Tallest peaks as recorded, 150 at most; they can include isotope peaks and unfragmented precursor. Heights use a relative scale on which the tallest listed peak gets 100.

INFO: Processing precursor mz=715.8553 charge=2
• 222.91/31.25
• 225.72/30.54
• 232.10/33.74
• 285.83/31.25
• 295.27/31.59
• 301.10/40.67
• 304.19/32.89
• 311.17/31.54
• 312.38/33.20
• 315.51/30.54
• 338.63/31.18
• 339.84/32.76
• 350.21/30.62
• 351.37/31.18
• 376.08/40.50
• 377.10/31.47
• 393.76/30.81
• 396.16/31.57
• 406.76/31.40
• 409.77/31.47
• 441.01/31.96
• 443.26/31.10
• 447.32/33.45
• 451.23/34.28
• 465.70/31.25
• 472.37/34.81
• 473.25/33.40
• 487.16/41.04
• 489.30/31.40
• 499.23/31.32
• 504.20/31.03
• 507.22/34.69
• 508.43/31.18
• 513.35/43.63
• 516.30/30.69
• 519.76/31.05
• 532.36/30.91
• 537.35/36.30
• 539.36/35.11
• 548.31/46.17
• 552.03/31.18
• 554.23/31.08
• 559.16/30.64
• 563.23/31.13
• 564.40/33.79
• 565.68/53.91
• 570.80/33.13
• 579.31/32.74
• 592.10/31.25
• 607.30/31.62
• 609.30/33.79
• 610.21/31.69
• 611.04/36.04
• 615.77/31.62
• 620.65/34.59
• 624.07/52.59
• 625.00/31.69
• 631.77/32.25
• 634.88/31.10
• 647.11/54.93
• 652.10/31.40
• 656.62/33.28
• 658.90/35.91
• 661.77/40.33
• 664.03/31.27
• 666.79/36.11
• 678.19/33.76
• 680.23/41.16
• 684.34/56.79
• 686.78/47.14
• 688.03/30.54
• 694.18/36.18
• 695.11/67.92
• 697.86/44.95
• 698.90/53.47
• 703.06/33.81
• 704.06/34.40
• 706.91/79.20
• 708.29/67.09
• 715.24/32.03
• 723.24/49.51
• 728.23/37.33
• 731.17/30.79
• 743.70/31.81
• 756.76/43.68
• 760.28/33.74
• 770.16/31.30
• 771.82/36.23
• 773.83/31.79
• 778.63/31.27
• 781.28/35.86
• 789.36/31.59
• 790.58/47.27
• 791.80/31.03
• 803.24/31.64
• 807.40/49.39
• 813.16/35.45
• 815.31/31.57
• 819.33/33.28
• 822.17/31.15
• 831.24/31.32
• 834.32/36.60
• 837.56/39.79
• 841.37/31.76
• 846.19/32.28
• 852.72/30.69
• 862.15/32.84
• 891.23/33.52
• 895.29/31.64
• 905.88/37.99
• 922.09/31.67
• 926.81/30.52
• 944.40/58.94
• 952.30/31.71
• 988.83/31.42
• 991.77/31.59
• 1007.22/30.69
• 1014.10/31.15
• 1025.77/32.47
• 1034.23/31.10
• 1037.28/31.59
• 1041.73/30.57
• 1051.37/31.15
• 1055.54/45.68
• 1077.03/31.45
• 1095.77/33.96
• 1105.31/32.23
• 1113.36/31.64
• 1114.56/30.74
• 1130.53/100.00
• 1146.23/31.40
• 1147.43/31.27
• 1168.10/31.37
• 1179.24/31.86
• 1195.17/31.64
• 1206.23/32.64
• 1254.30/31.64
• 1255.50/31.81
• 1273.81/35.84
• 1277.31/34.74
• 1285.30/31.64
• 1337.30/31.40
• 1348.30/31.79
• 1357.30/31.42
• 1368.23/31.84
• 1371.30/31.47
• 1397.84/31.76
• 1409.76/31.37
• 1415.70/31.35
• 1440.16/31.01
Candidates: {"HYGEHVC[Carbamidomethyl]TAK[TMT6plex]": 0.99}
PTMs: carbamidomethylation on C7 and a TMT 6/10/11-plex tag on K10
Intensity explained: 11%
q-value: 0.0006
Species: Homo sapiens
Assigned peaks: 301.10 [b2], 447.32 [y2], 487.16 [b4], 548.31 [y3], 706.91 [p-H2O^2+], 708.29 [y4], 723.24 [b6], 807.40 [y5], 944.40 [y6], 1130.53 [y8]

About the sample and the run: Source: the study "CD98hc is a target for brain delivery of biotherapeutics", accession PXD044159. Sample: Homo sapiens. The proteins underwent trypsin digestion. Mass spectrometer Orbitrap Fusion, fragmentation CID. Fragment tolerance: 0.5 m/z.